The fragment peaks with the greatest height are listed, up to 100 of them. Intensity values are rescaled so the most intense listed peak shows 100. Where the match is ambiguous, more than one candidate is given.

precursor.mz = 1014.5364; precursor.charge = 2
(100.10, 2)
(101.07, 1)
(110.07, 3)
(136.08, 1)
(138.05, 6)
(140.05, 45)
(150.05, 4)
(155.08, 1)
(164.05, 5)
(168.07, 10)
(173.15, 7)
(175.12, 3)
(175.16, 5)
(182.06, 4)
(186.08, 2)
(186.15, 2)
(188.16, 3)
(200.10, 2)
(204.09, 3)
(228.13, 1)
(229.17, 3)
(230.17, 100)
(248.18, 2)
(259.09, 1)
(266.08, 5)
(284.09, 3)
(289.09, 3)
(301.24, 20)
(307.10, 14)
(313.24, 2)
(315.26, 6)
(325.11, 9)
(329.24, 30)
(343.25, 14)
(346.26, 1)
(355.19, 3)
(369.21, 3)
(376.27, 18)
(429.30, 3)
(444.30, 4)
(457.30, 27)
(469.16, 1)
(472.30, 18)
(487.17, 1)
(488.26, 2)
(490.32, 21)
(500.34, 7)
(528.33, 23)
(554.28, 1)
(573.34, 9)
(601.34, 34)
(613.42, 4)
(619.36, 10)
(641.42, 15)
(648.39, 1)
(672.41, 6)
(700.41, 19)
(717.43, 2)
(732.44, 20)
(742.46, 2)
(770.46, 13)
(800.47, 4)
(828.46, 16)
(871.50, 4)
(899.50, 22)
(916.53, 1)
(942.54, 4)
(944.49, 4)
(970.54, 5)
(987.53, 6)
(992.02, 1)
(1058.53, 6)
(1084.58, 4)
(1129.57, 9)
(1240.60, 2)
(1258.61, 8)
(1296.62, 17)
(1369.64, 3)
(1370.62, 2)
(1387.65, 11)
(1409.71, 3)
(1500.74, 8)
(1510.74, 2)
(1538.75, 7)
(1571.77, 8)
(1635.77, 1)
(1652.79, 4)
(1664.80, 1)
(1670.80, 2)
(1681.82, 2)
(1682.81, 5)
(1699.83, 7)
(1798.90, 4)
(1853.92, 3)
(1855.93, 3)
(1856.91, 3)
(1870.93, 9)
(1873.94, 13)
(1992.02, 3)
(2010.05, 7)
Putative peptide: [+229.1629]-VQALEEANN[-17.0265]DLENK[+229.1629]
Conf.: medium
Neutral mass: 2027.058 Da
Annotated peaks:
- imm. Q, 101.07
- int. QA, 200.10
- whole tag, 230.17
- int. EE, 259.09
- a1, 301.24
- b1, 329.24
- y1, 376.27
- a2, 429.30
- b2, 457.30
- y2, 490.32
- a3, 500.34
- b3, 528.33
- a4, 613.42
- y3, 619.36
- b4, 641.42
- y4, 732.44
- a5, 742.46
- b5, 770.46
- a6, 871.50
- b6, 899.50
- a7, 942.54
- y6, 944.49
- b7, 970.54
- y7, 1058.53
- b8, 1084.58
- y8, 1129.57
- y9-H2O, 1240.60
- y9, 1258.61
- b10, 1296.62
- y10-H2O, 1369.64
- y10-NH3, 1370.62
- y10, 1387.65
- b11, 1409.71
- y11, 1500.74
- b12, 1538.75
- y12, 1571.77
- b13-NH3, 1635.77
- b13, 1652.79
- y13-H2O, 1681.82
- y13-NH3, 1682.81
- y13, 1699.83

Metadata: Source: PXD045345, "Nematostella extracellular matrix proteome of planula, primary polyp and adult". Species sampled: Nematostella vectensis. Sample details: material: decellularized mesoglea (extracellular matrix). The peptides result from digestion with trypsin. Note that the instrument was Q Exactive.